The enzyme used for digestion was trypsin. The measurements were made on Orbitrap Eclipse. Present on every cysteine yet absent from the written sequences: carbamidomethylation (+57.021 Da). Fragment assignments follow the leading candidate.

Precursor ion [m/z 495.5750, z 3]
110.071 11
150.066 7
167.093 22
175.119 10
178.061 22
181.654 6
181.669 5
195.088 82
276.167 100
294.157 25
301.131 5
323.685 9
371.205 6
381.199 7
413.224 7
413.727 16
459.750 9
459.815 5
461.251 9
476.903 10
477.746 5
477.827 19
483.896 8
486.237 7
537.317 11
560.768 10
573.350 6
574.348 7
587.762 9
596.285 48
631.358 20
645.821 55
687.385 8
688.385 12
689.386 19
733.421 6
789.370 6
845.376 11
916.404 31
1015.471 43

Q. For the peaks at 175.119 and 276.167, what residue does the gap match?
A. Difference 101.048, in line with threonine (T) (residue mass 101.048).

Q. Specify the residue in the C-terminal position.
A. The residue is arginine (R).

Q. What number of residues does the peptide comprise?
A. Length: 13 residues.

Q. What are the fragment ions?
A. immonium H 110.071, a2 167.093, y1 175.119, b2 195.088, y2 276.167, b3 294.157, y5++ 323.685, int DRV 371.205, y6++ 381.199, y9++ 560.768, y10++ 596.285, y11++ 645.821

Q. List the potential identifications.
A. {"GHVATEEDRVDTR": "secure"}

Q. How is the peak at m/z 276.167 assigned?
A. The m/z 276.167 peak is y2, meaning the last 2 residues (TR), charge 1+.